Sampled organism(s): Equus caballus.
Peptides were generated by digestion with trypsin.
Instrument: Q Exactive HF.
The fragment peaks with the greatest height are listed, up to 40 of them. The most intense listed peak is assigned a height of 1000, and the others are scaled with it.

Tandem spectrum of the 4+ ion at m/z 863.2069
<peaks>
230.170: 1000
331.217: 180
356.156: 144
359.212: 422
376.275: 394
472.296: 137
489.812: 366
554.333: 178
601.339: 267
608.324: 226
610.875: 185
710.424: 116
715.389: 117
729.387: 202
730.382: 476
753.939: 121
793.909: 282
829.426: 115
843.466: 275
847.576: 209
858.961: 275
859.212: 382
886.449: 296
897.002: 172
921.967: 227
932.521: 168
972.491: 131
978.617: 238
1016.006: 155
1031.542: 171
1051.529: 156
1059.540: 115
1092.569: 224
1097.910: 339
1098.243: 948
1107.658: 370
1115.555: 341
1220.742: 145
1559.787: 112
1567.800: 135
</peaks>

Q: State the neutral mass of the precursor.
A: 3448.798 Da, the result of (m/z minus 1.00728) times 4.

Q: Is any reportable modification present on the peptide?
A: Yes. The peptide carries the following: a TMT 6/10/11-plex tag on the N-terminus, a TMT 6/10/11-plex tag on K24 and a TMT 6/10/11-plex tag on K25.

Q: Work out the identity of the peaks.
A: 376.275: y1; 847.576: y3; 978.617: y4; 489.812: y4 2+; 1107.658: y5; 554.333: y5 2+; 1220.742: y6; 610.875: y6 2+; 710.424: y8 2+; 753.939: y9 2+; 897.002: y13 2+; 932.521: y14 2+; 359.212: b1; 472.296: b2; 601.339: b3; 730.382: b4; 843.466: b5; 1059.540: b7; 608.324: b8 2+; 729.387: b10 2+; 793.909: b11 2+; 829.426: b12 2+; 886.449: b14 2+; 921.967: b15 2+; 972.491: b16 2+; 1016.006: b17 2+; 1051.529: b18 2+; 1115.555: b19 2+; 331.217: a1; 1031.542: a7; 858.961: parent-NH3 4+; 230.170: cleaved tag; 859.212: parent-NH3 4+ M+1

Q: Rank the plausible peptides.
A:
- [TMT6plex]-ELEEISERLEEAGGATSAQIEMNK[TMT6plex]K[TMT6plex] [confident]

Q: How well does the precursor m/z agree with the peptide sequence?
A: That is an error of -9.9 ppm, since the calculated m/z is 863.2155.

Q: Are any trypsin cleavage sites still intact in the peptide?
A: Missed cleavage count: 2; located after R8 and K24.

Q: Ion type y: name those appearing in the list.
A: y1, y3, y4, y5, y6, y8, y9, y13 and y14.

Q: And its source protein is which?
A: Myosin-2 (MYH2, Q8MJV1), residues 1144 to 1168 (shared; other genes: 1).